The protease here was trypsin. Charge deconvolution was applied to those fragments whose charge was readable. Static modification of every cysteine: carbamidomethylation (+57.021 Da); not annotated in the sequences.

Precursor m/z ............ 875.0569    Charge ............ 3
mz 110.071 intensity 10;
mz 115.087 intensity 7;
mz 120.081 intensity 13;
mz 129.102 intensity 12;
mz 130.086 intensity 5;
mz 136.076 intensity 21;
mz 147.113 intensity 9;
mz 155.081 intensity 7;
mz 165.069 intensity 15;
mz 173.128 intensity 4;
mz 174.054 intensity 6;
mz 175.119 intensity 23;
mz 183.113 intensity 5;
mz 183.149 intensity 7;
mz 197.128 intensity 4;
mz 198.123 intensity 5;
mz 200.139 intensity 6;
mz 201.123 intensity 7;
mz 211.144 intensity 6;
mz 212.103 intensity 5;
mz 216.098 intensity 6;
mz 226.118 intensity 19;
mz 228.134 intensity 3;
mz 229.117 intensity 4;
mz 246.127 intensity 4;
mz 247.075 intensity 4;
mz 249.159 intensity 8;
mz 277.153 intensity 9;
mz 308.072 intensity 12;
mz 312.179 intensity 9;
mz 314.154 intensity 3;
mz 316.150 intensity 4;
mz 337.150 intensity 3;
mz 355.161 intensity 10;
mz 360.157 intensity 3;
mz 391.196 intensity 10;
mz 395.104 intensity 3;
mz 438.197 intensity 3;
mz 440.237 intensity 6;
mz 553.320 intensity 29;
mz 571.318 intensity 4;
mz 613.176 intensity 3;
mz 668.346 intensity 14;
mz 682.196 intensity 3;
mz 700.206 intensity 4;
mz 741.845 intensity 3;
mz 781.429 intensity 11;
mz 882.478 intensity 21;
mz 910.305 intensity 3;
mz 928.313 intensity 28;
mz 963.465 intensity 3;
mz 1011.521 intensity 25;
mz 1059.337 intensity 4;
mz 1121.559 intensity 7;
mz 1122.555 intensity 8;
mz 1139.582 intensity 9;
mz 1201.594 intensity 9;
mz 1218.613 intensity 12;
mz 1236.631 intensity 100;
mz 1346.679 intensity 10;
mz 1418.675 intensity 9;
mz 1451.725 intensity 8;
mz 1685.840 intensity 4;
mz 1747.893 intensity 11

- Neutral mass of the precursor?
  Take the m/z, subtract 1.00728, multiply what remains by 3, and you get 2622.149 Da.

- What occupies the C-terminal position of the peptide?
  The residue is arginine (R).

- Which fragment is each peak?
  175.12 [y1 +R]; 312.18 [y2 +H]; 440.24 [y3 +Q]; 553.32 [y4 +L]; 668.35 [y5 +D]; 781.43 [y6 +L]; 882.48 [y7 +T]; 1011.52 [y8 +E]; 1139.58 [y9 +Q]; 1236.63 [y10 +P]; 1451.73 [y12 +SQ]; 308.07 [b2 +M[+15.9949]C]; 395.10 [b3 +S]; 613.18 [b4 +W[+31.9898]]; 700.21 [b5 +S]; 928.31 [b7 +LD]; 1121.56 [y9-H2O]; 1122.56 [y9-NH3]; 1218.61 [y10-H2O]; 1346.68 [y11-H2O]; 682.20 [b5-H2O]; 910.31 [b7-H2O]; 173.13 [int SL-CO]; 183.11 [int SL-H2O]; 198.12 [int QP-CO]; 201.12 [int SL]; 216.10 [int SQ]; 226.12 [int QP]; 229.12 [int LD]; 247.08 [int DM]; 316.15 [int SLD]; 337.15 [int PQE-H2O]; 355.16 [int PQE]; 360.16 [int LDM]; 110.07 [imm H]

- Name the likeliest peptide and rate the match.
  M[+15.9949]CSW[+31.9898]SLDMLSQPQETLDLQHR 90%